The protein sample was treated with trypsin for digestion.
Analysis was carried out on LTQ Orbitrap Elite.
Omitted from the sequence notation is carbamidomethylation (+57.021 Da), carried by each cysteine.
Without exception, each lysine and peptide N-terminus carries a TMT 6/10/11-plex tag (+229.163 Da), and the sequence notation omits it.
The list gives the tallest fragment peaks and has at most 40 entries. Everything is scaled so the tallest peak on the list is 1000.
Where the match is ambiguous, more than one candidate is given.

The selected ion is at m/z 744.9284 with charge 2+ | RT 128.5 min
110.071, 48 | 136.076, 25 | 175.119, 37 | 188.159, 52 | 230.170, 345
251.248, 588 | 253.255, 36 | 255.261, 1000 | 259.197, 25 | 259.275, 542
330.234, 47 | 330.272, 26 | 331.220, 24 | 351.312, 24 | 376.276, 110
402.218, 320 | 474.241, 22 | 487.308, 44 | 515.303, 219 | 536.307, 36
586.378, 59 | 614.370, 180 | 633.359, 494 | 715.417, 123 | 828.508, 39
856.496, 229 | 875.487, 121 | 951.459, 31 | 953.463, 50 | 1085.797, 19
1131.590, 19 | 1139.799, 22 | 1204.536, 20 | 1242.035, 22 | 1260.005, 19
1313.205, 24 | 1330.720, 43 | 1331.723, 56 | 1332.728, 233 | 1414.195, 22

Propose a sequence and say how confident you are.
GDLVELPCK
P(correct): 99%
Other contenders: none in contention

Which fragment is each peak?
tag ion 230.170 | a1 259.197 | y1 376.276 | b2 402.218 | a3 487.308 | b3 515.303 | y2 536.307 | a4 586.378 | b4 614.370 | y3 633.359 | a6 828.508 | b6 856.496 | y5 875.487

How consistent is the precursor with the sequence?
theoretical_mz=744.9284; error=-0.1 ppm.

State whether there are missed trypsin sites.
Missed cleavages: none.